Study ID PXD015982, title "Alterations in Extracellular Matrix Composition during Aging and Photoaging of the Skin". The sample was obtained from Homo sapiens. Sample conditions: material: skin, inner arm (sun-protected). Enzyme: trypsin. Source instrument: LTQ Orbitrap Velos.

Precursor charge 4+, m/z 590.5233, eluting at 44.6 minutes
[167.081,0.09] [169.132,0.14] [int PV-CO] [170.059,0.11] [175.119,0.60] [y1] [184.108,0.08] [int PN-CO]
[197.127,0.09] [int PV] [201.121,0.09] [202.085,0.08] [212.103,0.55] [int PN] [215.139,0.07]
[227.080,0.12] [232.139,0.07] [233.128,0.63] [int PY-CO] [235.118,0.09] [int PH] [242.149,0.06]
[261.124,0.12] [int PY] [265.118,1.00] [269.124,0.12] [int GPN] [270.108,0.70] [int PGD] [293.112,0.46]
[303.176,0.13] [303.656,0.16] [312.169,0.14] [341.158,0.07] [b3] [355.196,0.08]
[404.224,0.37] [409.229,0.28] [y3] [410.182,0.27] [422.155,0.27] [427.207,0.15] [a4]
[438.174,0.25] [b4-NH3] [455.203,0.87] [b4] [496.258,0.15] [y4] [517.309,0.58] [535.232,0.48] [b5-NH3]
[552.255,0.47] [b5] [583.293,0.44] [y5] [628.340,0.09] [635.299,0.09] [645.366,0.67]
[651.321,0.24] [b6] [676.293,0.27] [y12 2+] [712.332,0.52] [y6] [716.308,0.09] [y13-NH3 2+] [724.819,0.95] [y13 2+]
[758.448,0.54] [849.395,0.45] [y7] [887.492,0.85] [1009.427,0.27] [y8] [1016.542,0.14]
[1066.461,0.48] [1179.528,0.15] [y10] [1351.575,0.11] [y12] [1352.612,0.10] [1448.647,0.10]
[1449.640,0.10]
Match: WGPNPVPYPGDLGC[+57.0215]HESSPHR - firm
Share of listed intensity explained: 56%
Bonds covered: 14 of 20
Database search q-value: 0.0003
Protein match: Keratinocyte proline-rich protein (KPRP, Q5T749)
Position in protein: 502-522
Precursor neutral mass: 2358.064 Da
Specificity: one end was not made by the enzyme